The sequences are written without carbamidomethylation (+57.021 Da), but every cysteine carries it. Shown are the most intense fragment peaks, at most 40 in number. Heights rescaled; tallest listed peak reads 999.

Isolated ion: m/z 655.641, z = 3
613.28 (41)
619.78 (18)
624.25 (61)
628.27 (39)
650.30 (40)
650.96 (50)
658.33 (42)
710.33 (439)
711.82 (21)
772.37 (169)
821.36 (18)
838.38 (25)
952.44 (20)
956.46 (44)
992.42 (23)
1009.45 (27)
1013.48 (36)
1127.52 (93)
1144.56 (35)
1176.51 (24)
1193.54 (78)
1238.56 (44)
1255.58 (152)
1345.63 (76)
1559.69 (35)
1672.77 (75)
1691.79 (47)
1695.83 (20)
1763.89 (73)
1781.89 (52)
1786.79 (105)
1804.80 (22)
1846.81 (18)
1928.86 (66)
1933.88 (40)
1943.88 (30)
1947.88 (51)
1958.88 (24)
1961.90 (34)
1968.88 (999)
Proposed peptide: SWDRLNPSGNQPSGRMY (99%)
Mods: none
Intensity explained: 41%
Cleavages seen: 8 of 16
Observed mass: 1963.901 Da
Residues the ladder does not order: S1-W2, D3-L5, P7-S8, S13-Y17
Assigned peaks:
| m/z | ion |
|---|---|
| 710.33 | y6 |
| 772.37 | b6 |
| 1255.58 | b11 |
| 1127.52 | b10 |
| 1193.54 | y11 |
| 1691.79 | y15 |
| 1238.56 | b11-17 |
| 956.46 | b8 |
| 658.33 | b5 |
| 613.28 | y5 |
| 1013.48 | b9 |
| 1009.45 | y9 |
| 838.38 | y7 |
| 1176.51 | y11-17 |
| 992.42 | y9-17 |
| 711.82 | b13-17^2 |
| 952.44 | y8 |
| 619.78 | b11-17^2 |
| 821.36 | y7-17 |

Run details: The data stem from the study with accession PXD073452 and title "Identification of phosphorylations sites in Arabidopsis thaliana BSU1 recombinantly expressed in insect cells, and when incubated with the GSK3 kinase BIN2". Biological source: Arabidopsis thaliana. The peptides result from digestion with chymotrypsin.